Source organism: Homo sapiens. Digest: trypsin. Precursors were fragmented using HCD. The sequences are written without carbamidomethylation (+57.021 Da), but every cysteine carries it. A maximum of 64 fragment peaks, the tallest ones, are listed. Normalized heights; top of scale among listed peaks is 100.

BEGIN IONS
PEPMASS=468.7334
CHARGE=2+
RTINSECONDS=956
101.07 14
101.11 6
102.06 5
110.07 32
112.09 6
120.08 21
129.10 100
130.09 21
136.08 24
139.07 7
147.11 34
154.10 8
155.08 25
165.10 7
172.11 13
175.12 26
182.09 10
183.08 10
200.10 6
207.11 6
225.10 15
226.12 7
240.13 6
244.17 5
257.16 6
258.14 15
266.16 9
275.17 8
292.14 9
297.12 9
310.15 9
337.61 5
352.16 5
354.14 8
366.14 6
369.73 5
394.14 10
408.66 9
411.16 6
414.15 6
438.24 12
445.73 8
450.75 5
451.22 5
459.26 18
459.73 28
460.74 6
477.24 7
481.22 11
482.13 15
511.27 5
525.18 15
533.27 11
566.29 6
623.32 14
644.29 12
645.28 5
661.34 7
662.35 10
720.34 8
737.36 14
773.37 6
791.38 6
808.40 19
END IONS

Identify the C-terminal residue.
Lysine (K).

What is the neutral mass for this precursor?
Using (m/z − 1.00728) × 2, the mass is 935.452 Da.

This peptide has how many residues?
9 amino acid residues.

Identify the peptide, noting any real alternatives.
  QANGGAYQK, near certain

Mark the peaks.
y1	147.11
y2	275.17
y3	438.24
y5	566.29
y6	623.32
y7	737.36
y8	808.40
b2	200.10
y1-H2O	129.10
y1-NH3	130.09
y2-H2O	257.16
y2-NH3	258.14
y7-NH3	720.34
y8-NH3	791.38
b2-H2O	182.09
b2-NH3	183.08
b3-NH3	297.12
b4-NH3	354.14
b5-NH3	411.16
b6-H2O	481.22
a1	101.07
a2	172.11
prec-H2O^2+	459.73
Imm-K	101.11
Imm-Y	136.08

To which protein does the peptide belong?
Syndecan-1 (SDC1, P18827), residues 293 to 301.